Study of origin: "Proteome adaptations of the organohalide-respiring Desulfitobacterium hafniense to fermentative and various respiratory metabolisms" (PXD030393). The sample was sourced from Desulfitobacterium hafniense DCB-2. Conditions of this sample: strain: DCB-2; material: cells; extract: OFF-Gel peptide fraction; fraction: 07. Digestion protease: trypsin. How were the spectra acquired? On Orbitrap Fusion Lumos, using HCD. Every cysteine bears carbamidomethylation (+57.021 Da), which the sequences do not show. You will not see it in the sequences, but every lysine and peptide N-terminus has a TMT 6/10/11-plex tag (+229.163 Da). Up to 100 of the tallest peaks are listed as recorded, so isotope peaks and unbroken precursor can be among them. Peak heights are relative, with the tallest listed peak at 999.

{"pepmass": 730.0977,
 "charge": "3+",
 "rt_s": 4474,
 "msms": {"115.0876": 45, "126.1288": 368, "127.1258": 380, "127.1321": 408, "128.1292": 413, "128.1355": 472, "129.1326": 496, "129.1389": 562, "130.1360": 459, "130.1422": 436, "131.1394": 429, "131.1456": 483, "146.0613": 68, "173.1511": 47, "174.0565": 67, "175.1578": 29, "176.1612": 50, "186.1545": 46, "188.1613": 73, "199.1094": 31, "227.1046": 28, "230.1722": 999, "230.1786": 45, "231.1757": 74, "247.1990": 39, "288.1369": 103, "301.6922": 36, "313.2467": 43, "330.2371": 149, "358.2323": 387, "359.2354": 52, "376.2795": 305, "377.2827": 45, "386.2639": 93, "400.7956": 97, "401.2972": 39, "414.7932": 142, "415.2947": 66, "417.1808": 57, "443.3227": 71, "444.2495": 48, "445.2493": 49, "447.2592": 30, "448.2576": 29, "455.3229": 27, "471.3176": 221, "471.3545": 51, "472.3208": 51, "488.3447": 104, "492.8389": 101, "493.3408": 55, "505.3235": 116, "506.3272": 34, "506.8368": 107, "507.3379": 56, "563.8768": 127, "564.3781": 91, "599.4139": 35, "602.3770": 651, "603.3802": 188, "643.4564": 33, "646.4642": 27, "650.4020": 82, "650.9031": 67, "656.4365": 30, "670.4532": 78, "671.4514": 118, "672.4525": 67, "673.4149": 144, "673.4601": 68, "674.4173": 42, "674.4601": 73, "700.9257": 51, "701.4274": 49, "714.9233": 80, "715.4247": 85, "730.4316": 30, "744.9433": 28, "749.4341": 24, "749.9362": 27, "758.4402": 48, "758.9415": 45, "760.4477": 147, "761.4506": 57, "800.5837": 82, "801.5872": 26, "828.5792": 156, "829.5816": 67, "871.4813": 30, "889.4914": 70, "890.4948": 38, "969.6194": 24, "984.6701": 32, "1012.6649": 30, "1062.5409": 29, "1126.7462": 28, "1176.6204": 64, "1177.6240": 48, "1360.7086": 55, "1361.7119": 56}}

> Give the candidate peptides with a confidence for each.
QLKPSPW[Trp->Kynurenin]ESAPEK
Probability: 90%
Not ruled out: none close

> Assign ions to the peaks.
230.1722 = tag ion, 602.3770 = y3, 129.1389 = reporter ion, 129.1326 = reporter ion, 131.1456 = reporter ion, 128.1355 = reporter ion, 130.1360 = reporter ion, 130.1422 = reporter ion, 131.1394 = reporter ion, 128.1292 = reporter ion, 127.1321 = reporter ion, 358.2323 = b1, 127.1258 = reporter ion, 126.1288 = reporter ion, 376.2795 = y1, 471.3176 = b2, 603.3802 = y3 isotope, 828.5792 = b3, 330.2371 = a1, 760.4477 = y5, 673.4149 = y4, 414.7932 = b3++, 505.3235 = y2, 506.8368 = b5++, 288.1369 = internal PW[Trp->Kynurenin], 715.4247 = b8++ isotope, 650.4020 = b7++, 800.5837 = a3, 714.9233 = b8++, 231.1757 = tag ion isotope, 443.3227 = a2, 889.4914 = y6, 650.9031 = b7++ isotope, 829.5816 = b3 isotope, 415.2947 = b3++ isotope, 1176.6204 = y8, 417.1808 = internal PW[Trp->Kynurenin]E, 761.4506 = y5 isotope, 507.3379 = b5++ isotope, 1361.7119 = y10 isotope, 1360.7086 = y10, 359.2354 = b1 isotope, 472.3208 = b2 isotope, 471.3545 = internal LK, 445.2493 = y6++, 1177.6240 = y8 isotope, 758.4402 = b9++, 377.2827 = y1 isotope, 758.9415 = b9++ isotope, 674.4173 = y4 isotope, 890.4948 = y6 isotope, 301.6922 = y3++, 506.3272 = y2 isotope, 984.6701 = a5, 199.1094 = internal PE-CO, 1012.6649 = b5, 871.4813 = y6-H2O, 1062.5409 = y7-NH3, 227.1046 = internal PE, 749.9362 = b9-H2O++ isotope, 455.3229 = internal KP, 801.5872 = a3 isotope, 749.4341 = b9-H2O++